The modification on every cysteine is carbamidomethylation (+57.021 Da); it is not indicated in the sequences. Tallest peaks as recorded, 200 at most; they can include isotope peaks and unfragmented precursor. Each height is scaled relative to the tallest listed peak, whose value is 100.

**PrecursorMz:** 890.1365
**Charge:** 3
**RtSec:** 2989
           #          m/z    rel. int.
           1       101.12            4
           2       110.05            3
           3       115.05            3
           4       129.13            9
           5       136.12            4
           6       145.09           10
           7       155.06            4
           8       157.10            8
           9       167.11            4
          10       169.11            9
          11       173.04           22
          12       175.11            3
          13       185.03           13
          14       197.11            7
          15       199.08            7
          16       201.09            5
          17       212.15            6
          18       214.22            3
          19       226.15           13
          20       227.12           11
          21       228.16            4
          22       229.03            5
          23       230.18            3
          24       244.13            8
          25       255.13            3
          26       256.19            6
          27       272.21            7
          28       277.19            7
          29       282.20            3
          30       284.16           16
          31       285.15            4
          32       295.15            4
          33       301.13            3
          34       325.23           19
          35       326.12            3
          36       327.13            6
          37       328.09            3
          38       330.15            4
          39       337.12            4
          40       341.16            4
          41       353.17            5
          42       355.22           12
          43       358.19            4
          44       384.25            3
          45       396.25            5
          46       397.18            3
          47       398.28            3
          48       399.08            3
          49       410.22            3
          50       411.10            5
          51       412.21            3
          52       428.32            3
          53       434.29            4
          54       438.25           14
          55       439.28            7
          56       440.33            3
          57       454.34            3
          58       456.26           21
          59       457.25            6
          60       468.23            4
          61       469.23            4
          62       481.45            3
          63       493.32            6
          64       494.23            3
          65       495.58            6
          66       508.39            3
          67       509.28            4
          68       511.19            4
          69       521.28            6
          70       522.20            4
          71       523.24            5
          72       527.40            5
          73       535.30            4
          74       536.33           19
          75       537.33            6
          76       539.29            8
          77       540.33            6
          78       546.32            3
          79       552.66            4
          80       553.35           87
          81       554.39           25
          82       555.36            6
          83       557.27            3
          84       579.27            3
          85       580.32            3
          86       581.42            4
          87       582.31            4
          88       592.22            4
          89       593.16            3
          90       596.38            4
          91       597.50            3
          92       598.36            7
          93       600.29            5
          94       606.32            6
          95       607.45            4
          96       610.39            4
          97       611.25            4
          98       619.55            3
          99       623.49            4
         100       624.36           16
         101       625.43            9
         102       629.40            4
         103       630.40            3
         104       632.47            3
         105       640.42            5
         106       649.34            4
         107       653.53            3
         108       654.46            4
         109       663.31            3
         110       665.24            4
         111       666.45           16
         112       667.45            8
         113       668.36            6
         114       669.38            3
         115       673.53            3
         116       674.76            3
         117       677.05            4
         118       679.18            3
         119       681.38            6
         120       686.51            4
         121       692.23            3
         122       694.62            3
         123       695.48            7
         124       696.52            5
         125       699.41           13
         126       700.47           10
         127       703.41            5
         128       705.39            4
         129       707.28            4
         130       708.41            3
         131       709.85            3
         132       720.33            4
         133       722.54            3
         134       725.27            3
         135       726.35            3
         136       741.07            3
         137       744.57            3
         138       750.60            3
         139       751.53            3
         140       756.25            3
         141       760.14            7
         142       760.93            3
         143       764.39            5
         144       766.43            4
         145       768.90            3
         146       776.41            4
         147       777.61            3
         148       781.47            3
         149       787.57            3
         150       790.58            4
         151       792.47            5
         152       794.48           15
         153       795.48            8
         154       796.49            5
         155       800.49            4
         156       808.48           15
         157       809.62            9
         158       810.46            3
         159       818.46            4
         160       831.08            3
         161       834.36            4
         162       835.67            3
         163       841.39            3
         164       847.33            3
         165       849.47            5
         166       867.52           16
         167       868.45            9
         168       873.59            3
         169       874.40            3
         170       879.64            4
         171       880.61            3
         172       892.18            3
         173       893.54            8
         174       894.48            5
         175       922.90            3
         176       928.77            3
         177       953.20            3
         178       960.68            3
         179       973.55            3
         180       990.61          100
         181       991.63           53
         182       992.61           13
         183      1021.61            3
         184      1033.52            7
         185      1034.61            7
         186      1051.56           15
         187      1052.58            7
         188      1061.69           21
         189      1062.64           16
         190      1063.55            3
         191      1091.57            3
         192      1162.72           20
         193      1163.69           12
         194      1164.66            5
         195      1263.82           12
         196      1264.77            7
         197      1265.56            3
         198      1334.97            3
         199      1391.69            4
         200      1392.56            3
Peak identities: [(175.11, "y1 +R"), (272.21, "y2 +P"), (456.26, "y4 +PS"), (553.35, "y5 +P"), (666.45, "y6 +I"), (794.48, "y7 +Q"), (893.54, "y8 +V"), (990.61, "y9 +P"), (1061.69, "y10 +A"), (1162.72, "y11 +T"), (1263.82, "y12 +T"), (173.04, "b2 +TA"), (244.13, "b3 +A"), (598.36, "b6 +PKE"), (699.41, "b7 +T"), (867.52, "b9 +PA"), (1051.56, "b11 +PS"), (157.10, "y1-H2O"), (438.25, "y4-H2O"), (536.33, "y5-NH3"), (226.15, "b3-H2O"), (145.09, "a2"), (457.25, "y4 isotope"), (537.33, "y5-NH3 isotope"), (554.39, "y5 isotope"), (667.45, "y6 isotope"), (795.48, "y7 isotope"), (868.45, "b9 isotope"), (894.48, "y8 isotope"), (991.63, "y9 isotope"), (1052.58, "b11 isotope"), (1062.64, "y10 isotope"), (1163.69, "y11 isotope"), (1264.77, "y12 isotope")]
Peptide matches: {"TAAPKETPAPSPEGATTAPVQIPPSPR": 0.99}
Modifications: none
Intensity explained: 44%
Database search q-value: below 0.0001
Observed mass: 2667.388 Da
Residues the ladder does not order: T1-A2, P4-E6, P8-A9, P10-S11, P12-A15, P24-S25

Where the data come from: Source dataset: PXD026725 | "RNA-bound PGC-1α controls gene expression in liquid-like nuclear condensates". Species sampled: Mus musculus. Cleavage enzyme: trypsin. Fragment m/z values are accurate only to about 0.5.